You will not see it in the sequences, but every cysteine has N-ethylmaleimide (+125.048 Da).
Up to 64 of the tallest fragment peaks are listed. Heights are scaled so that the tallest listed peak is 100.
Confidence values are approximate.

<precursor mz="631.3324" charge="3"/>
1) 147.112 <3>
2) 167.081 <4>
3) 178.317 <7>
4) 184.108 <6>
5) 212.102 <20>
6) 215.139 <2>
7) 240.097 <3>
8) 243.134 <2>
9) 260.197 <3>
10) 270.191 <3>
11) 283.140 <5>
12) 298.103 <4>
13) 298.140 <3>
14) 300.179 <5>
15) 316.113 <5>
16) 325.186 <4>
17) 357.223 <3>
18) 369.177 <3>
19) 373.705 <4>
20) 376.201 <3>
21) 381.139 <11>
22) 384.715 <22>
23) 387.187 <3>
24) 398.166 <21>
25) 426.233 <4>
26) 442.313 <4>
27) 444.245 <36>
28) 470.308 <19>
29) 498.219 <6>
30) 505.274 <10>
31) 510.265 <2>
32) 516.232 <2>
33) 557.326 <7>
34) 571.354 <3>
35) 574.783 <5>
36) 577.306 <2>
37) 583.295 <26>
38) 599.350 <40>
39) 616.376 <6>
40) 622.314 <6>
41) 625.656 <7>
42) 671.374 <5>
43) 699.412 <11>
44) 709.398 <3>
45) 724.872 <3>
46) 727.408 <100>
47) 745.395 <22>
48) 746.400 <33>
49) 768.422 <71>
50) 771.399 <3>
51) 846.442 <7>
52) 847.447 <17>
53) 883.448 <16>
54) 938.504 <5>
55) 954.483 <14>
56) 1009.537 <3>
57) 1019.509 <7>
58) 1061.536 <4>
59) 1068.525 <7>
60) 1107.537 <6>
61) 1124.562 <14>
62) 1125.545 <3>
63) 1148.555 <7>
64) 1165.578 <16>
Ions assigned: 147.112 is y1 | 444.245 is y4 | 557.326 is y5 | 671.374 is y6 | 768.422 is y7 | 384.715 is y7^2 | 883.448 is y8 | 954.483 is y9 | 1068.525 is y10 | 1165.578 is y11 | 583.295 is y11^2 | 270.191 is b2 | 357.223 is b3 | 470.308 is b4 | 599.350 is b5 | 300.179 is b5^2 | 727.408 is b6 | 938.504 is b8 | 1009.537 is b9 | 505.274 is b9^2 | 1124.562 is b10 | 724.872 is b13^2 | 426.233 is y4-H2O | 376.201 is y7-NH3^2 | 1148.555 is y11-NH3 | 574.783 is y11-NH3^2 | 709.398 is b6-H2O | 1107.537 is b10-NH3 | 442.313 is a4 | 571.354 is a5 | 699.412 is a6 | 625.656 is precursor-NH3^3 | 184.108 is int. PN-CO | 212.102 is int. PN | 215.139 is int. IE-CO | 243.134 is int. IE | 283.140 is int. PNA | 298.140 is int. PAE | 325.186 is int. PNL | 398.166 is int. PNAD | 622.314 is int. PNLPAE
Candidate: RISIEQPNADPNLPAEK - 0.99
Modifications: none
Error: -2.4 ppm
Intensity explained: 78%
Bonds covered: 13 of 16
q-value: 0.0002
Neutral mass: 1890.975 Da
Order not shown by the fragments: R1-I2, P14-E16
Another precursor seems to contribute: EADVTPAGFTPR (2+, m/z 630.81): 316.113 is b3 | 516.232 is b5 | 577.306 is y5 | 745.395 is y7 | 846.442 is y8

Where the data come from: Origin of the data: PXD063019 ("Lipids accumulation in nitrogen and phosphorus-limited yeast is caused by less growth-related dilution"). The study's record names Yarrowia lipolytica and Rhodotorula toruloides. Experimental condition: strain: IFO0880; material: cells; method: label-free data-dependent acquisition, Orbitrap Fusion Lumos. The digestion used trypsin. Fragment ions were generated by HCD.